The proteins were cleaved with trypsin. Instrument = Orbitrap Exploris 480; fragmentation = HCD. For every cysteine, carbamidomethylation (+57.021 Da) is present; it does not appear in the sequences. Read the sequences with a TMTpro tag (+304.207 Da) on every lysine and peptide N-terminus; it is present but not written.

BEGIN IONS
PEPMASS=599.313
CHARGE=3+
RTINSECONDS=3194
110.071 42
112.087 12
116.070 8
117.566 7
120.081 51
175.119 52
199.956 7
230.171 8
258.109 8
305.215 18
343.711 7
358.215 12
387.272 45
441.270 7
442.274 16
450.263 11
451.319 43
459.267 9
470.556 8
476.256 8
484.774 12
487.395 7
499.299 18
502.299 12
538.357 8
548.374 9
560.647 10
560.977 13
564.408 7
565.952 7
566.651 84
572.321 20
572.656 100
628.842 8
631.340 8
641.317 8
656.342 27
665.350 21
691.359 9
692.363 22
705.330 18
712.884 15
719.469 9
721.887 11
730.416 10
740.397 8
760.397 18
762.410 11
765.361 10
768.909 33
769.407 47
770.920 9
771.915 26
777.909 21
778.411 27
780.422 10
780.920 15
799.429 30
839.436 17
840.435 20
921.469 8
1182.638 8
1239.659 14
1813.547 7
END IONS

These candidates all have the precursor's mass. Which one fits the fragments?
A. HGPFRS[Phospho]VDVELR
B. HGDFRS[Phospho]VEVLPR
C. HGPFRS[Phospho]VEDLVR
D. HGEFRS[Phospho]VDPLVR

Candidate C: HGPFRS[Phospho]VEDLVR.

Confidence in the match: secure
Annotation: 566.651 [p-H3PO4³⁺]; 175.119 [y1]; 120.081 [Imm-F]; 387.272 [y3]; 110.071 [Imm-H]; 799.429 [y7-H3PO4]; 656.342 [b9-H3PO4²⁺]; 705.330 [b9²⁺]; 499.299 [b2]; 305.215 [intact tag]; 442.274 [b1]; 712.884 [b10-H3PO4²⁺]; 484.774 [b6-H3PO4²⁺]; 112.087 [Imm-R-NH3]; 502.299 [y4]; 450.263 [b5²⁺]; 730.416 [y6]; 631.340 [y5]; 628.842 [y11-H3PO4²⁺]